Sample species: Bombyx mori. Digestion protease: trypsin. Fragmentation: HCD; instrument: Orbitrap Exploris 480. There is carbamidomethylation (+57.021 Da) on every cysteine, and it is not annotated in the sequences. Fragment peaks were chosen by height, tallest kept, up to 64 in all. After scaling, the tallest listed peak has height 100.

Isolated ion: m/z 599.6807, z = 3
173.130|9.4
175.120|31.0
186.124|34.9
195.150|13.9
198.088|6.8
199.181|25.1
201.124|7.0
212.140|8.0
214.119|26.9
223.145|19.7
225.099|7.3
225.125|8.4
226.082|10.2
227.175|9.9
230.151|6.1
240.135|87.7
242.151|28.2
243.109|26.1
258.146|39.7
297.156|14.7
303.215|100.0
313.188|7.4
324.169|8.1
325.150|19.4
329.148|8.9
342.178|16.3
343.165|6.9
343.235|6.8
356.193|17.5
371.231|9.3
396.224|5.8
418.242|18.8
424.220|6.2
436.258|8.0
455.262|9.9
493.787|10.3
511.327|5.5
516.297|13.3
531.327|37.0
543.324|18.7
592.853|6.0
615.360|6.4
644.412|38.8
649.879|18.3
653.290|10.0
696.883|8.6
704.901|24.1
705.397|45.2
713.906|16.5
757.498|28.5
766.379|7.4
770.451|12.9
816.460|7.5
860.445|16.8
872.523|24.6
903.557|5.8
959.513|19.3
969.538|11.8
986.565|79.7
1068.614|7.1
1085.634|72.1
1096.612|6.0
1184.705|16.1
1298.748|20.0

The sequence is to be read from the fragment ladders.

Precursor m/z = 599.6807, charge = 3+, neutral mass = 1796.020 Da.

The y series is read from the C-terminus and starts from water plus a proton (19.018):
y1 175.120: +156.102 = R
y2 303.215: +128.095 = K
y3 418.242: +115.027 = D
y4 531.327: +113.085 = L/I
y5 644.412: +113.085 = L/I
y6 757.498: +113.086 = L/I
y7 872.523: +115.025 = tentatively D
y8 986.565: +114.042 = N
y9 1085.634: +99.069 = V
y10 1184.705: +99.071 = V
y11 1298.748: +114.043 = N
Mass difference, last y ion to MH+: 498.28 = a gap (residues unknown)

b ladder, starting at 1.007 for a proton, read from the N-terminus:
b(n) 258.146: +257.139 = maybe E + K, or R + T; order not shown
b(n) 371.231: +113.085 = L/I

The complement of y 1298.748 lies 128.06 from b 371.231: Q

Reading, N- to C-terminus: <gap 257.139>LQNVVN<gap 115.025>LLLDKR (unresolved stretches are given as masses). I and L are not distinguished.

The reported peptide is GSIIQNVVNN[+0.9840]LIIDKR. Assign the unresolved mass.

257.139 = GSI (calculated 257.138)
115.025 = N[+0.9840] (calculated 115.027)
Whole peptide: calculated 1796.016 Da, measured 1796.020.

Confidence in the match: very strong, 98%
Identified fragments:
y2	303.215
b3-H2O	240.135
y8	986.565
y9	1085.634
y12-NH3++	705.397
b3	258.146
y5	644.412
y4	531.327
internal NV-CO	186.124
y1	175.120
y6	757.498
internal IQ	242.151
internal NV	214.119
internal QN	243.109
internal II-CO	199.181
y7	872.523
y12-H2O++	704.901
y11	1298.748
y3	418.242
y9++	543.324
y11++	649.879
internal IQN	356.193
y12++	713.906
internal QNV	342.178
y10	1184.705
y13++	770.451
y8-NH3	969.538
y8++	493.787
internal II	227.175
internal IQNV	455.262
internal SI-CO	173.130
b4	371.231
internal VNN[+0.9840]	329.148
internal NVV	313.188
y9-NH3	1068.614
internal SI	201.124
internal NN[+0.9840]L	343.165
a4	343.235
a3	230.151
y10++	592.853